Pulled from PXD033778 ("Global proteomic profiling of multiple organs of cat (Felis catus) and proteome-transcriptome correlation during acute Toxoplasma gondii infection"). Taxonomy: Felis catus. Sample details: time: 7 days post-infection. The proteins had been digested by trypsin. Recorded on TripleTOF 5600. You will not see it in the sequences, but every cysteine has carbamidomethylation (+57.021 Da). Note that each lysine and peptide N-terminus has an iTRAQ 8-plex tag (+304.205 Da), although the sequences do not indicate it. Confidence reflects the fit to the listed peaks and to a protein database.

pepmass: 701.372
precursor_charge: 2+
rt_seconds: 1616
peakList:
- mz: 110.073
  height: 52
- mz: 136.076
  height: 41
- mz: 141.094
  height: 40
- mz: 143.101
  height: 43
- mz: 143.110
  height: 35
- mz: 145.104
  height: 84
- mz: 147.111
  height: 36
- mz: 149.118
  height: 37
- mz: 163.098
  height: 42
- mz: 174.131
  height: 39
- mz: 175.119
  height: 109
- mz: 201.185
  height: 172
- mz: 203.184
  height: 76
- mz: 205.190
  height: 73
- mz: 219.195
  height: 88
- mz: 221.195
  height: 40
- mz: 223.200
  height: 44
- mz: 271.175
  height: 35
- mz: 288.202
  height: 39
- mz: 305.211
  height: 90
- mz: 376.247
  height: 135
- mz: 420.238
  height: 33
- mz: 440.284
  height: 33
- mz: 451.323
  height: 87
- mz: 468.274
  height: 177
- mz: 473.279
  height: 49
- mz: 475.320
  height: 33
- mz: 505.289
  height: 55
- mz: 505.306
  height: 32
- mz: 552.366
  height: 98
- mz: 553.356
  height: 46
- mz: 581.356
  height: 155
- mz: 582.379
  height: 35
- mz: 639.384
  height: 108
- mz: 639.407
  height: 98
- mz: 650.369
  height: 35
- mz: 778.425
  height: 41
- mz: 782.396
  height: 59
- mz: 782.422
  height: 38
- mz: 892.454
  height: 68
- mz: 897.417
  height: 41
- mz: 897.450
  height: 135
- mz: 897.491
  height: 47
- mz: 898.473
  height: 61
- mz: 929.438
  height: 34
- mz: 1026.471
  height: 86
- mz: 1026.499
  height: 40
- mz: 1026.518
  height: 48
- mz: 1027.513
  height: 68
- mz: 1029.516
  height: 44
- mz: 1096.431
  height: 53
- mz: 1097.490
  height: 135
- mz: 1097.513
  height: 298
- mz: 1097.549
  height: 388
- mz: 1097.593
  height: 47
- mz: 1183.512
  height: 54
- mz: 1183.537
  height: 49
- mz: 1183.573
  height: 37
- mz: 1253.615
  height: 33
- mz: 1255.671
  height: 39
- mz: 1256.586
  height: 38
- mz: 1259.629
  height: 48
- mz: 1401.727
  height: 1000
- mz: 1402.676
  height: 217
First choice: AEGGYFGQIR (0.99)
Matched intensity: 37% | Cleavages seen: 6 of 9 | Source protein: THO complex subunit 2 (THOC2, A0ABI7VVE9) | Location: 711-720 | Organism: Felis catus | Neutral mass: 1400.729 Da
Fragment ions:
| m/z | ion |
|---|---|
| 175.119 | y(1)+ |
| 288.202 | y(2)+ |
| 473.279 | y(4)+ |
| 897.450 | y(8)+ |
| 1026.499 | y(9)+ |
| 376.247 | b(1)+ |
| 505.289 | b(2)+ |
| 782.396 | b(5)+ |
| 271.175 | y(2)-NH3+ |
| 1097.513 | b(8)-NH3+ |
| 1401.727 | p+ |
| 136.076 | immonium Y |
| 305.211 | tag ion |